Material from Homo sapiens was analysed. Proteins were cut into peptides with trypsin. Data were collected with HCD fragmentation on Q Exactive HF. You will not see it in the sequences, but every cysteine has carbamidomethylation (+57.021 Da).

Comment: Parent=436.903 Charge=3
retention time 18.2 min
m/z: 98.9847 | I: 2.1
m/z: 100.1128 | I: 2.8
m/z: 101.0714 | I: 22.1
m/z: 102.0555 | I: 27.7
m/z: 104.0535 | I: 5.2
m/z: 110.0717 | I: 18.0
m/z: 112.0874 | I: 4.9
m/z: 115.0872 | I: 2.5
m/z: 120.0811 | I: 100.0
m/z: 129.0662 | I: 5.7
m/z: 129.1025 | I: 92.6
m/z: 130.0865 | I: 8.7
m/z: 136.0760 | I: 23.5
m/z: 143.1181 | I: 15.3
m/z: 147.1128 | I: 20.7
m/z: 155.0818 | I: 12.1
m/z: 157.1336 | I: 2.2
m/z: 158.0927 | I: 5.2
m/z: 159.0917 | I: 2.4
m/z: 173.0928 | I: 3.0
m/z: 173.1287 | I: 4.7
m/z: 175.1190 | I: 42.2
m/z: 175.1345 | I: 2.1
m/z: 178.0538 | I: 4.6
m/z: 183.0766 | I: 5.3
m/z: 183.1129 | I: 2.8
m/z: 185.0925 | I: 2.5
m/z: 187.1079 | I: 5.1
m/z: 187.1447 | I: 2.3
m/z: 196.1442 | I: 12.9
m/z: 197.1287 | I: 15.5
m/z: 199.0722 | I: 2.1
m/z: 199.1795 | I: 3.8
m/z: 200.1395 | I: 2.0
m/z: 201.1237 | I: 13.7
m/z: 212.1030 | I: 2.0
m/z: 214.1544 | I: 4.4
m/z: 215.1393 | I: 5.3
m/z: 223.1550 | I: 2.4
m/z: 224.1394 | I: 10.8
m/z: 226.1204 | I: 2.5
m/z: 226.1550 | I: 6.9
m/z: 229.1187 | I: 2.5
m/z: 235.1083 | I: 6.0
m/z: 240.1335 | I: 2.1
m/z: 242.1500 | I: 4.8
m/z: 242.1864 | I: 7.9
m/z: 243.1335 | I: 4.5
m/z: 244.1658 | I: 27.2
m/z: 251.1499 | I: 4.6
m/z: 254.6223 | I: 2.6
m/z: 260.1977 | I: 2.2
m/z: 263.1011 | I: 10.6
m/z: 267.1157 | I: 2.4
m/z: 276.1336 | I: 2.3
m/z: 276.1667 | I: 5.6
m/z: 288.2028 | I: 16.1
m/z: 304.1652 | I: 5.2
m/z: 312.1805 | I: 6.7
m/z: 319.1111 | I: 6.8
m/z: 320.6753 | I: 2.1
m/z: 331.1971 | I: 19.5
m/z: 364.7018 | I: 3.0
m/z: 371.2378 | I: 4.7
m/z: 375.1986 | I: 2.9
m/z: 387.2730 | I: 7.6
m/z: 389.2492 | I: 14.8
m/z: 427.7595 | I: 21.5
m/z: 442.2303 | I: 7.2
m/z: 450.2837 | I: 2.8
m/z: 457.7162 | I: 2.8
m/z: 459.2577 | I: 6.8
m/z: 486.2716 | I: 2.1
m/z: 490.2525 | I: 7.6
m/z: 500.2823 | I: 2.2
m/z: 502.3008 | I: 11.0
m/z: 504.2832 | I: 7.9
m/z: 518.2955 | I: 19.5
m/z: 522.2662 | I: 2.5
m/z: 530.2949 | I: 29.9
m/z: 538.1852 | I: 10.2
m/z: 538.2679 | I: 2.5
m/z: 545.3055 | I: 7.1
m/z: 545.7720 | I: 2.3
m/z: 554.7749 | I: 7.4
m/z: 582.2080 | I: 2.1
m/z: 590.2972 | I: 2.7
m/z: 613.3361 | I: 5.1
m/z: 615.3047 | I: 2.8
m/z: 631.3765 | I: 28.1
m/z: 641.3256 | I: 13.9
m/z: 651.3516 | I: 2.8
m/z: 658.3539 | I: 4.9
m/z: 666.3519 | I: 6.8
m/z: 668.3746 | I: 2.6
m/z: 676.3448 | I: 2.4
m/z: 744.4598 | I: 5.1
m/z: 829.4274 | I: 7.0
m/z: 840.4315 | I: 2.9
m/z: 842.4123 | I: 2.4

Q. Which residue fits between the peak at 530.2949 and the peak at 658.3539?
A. Spacing 128.0590 -> glutamine (Q), residue mass 128.0586.

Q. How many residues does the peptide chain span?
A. Peptide length = 11 residues.

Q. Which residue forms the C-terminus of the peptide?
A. That is lysine (K).

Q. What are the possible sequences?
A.
1) LKFDFQAQSPK (prob. 99%)

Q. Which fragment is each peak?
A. 147.1128 is y1 +K, 244.1658 is y2 +P, 331.1971 is y3 +S, 459.2577 is y4 +Q, 530.2949 is y5 +A, 658.3539 is y6 +Q, 242.1864 is b2 +LK, 504.2832 is b4 +FD, 651.3516 is b5 +F, 129.1025 is y1-H2O, 130.0865 is y1-NH3, 226.1550 is y2-H2O, 442.2303 is y4-NH3, 641.3256 is y6-NH3, 320.6753 is y6-H2O++, 486.2716 is b4-H2O, 538.2679 is internal KFDF, 101.0714 is imm. Q, 120.0811 is imm. F

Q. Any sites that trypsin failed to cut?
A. Yes: after K2 (1 in all).

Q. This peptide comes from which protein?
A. Vinexin (SORBS3, O60504), residues 387 to 397.